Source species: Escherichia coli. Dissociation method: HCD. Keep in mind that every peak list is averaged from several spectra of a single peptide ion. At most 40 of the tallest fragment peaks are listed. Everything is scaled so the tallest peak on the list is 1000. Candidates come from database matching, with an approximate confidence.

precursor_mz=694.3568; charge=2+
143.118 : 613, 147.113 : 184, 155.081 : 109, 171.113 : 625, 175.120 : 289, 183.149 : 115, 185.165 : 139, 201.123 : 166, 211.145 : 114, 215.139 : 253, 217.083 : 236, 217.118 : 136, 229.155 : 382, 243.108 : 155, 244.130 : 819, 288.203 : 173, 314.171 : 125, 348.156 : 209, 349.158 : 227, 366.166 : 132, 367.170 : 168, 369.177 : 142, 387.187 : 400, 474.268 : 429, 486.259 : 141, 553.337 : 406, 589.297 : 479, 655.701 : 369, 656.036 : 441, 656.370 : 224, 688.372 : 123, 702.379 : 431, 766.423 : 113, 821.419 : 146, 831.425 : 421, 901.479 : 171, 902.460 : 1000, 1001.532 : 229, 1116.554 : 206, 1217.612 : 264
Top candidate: AVTDVAELN[Deamidated]GELR [99%]
PTMs: deamidation on N9
Molecular formula: C58H98N16O23
Theoretical neutral mass: 1386.6991 Da
Intensity explained: 55%
Bond coverage: 10 of 12
Protein: Ferric enterobactin transport protein FepE (fepE, P26266)
Residues the ladder does not order: A1-V2, G10-E11
Annotation:
175.120 → y1+
288.203 → y2+
474.268 → y4+
589.297 → y5+
702.379 → y6+
831.425 → y7+
902.460 → y8+
1001.532 → y9+
1116.554 → y10+
1217.612 → y11+
171.113 → b2+
387.187 → b4+
486.259 → b5+
369.177 → b4-H2O+
143.118 → a2+
201.123 → int VT
217.083 → int TD
314.171 → int AEL